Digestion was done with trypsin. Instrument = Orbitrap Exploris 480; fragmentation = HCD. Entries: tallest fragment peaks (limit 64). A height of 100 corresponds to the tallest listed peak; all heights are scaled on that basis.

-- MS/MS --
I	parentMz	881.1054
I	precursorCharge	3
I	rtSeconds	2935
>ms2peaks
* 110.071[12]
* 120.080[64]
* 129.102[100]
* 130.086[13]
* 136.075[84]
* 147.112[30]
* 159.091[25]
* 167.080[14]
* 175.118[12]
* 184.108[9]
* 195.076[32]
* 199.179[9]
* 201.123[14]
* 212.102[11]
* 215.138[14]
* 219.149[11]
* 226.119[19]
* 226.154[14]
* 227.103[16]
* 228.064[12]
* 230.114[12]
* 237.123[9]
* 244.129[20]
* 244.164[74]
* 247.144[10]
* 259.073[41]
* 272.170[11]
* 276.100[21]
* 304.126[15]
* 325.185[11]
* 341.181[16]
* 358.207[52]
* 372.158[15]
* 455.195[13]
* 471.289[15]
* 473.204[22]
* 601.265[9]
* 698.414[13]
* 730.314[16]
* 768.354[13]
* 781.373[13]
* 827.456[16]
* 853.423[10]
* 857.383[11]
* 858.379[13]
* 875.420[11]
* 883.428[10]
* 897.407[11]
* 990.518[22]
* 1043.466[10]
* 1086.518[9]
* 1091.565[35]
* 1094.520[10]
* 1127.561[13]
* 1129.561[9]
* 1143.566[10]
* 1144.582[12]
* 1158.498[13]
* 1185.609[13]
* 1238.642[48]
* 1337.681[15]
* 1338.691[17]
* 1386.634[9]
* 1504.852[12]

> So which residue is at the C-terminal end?
Lysine (K).

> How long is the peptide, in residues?
It has 21 residues.

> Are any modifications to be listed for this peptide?
Reportable modification: yes; oxidation on M2.

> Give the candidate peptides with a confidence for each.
{"QM(+15.99)LTQEQWDKVFTYENLINPK": "99%"}

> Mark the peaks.
120.080 = immonium F, 129.102 = y1-H2O, 130.086 = y1-NH3, 136.075 = immonium Y, 147.112 = y1, 159.091 = immonium W, 212.102 = b2-CH4SO, 215.138 = int(LT), 219.149 = int(VF-CO), 226.154 = y2-H2O, 230.114 = int(TQ), 244.129 = int(DK), 244.164 = y2, 247.144 = int(VF), 259.073 = b2-NH3, 276.100 = b2, 325.185 = b3-CH4SO, 341.181 = y3-NH3, 358.207 = y3, 372.158 = b3-NH3, 471.289 = y4, 473.204 = b4-NH3, 601.265 = b5-NH3, 698.414 = y6, 827.456 = y7, 857.383 = b7-H2O, 875.420 = precursor-NH3+++, 990.518 = y8, 1043.466 = b8-H2O, 1091.565 = y9, 1238.642 = y10, 1386.634 = b11-NH3

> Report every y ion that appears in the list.
y1, y2, y3, y4, y6, y7, y8, y9 and y10.